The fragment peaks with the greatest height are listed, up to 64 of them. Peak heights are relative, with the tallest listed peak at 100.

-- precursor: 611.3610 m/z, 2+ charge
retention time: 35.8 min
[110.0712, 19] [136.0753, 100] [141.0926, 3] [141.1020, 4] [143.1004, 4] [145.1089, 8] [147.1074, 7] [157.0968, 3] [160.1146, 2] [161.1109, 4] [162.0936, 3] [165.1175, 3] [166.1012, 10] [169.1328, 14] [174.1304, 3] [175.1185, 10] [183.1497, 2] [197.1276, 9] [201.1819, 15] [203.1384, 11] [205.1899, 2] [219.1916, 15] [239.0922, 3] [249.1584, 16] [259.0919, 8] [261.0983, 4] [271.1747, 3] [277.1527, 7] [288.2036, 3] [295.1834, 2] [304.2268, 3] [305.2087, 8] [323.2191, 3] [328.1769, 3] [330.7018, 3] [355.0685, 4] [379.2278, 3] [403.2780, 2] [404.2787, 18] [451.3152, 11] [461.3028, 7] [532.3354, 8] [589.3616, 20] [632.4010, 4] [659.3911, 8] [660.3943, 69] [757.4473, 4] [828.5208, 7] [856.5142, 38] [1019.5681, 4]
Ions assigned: imm Y 136.08, internal-PV-CO 169.13, internal-PV 197.13, y2 203.14, internal-YL-CO 249.16, internal-YL 277.15, intact tag 305.21, b1 404.28, b2 461.30, b3 532.34, b4 589.36, a5 632.40, b5 660.39, b6 757.45, a7 828.52, b7 856.51, b8 1019.57
Assignment: [iTRAQ8plex]-VGAGAPVYLA, confident
Modified residues: an iTRAQ 8-plex tag on the N-terminus
Mass error: +0.2 ppm
Explained intensity: 66%
Cleavages seen: 8 of 9
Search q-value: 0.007
Protein match: Histone H2A (A0A068L824)
Protein's organism: Ctenopharyngodon idella
Peptide ends: one end was not made by the enzyme
Order taken from the database: L9-A10

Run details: Taxonomy: Ctenopharyngodon idella. The digest was prepared with trypsin. Data acquired on Q Exactive.